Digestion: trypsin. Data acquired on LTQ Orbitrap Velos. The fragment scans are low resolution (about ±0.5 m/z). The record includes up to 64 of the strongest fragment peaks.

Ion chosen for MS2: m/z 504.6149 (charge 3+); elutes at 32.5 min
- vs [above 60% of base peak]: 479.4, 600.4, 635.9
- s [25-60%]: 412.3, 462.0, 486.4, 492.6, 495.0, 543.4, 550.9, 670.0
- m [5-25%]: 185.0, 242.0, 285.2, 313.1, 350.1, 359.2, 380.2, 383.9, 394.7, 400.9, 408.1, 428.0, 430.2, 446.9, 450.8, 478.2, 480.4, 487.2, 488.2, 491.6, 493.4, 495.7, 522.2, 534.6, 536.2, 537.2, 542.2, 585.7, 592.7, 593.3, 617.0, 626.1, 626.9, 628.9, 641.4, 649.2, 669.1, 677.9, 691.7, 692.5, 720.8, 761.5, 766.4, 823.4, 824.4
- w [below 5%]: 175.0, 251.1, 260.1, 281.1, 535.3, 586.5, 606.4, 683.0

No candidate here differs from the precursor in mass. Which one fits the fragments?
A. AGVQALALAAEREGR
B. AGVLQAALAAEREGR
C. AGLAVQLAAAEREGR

C (AGLAVQLAAAEREGR). For the b and y ions, the match counts are 9 for A, 10 for B and 14 for C.

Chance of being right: 0.99
What each peak is:
175.0  y1
242.0  b3
313.1  b4
359.2  y6^2+
412.3  b5
430.2  y8^2+
462.0  y13^3+
522.2  b6-18
550.9  y10^2+
600.4  y11^2+
635.9  y12^2+
692.5  y13^2+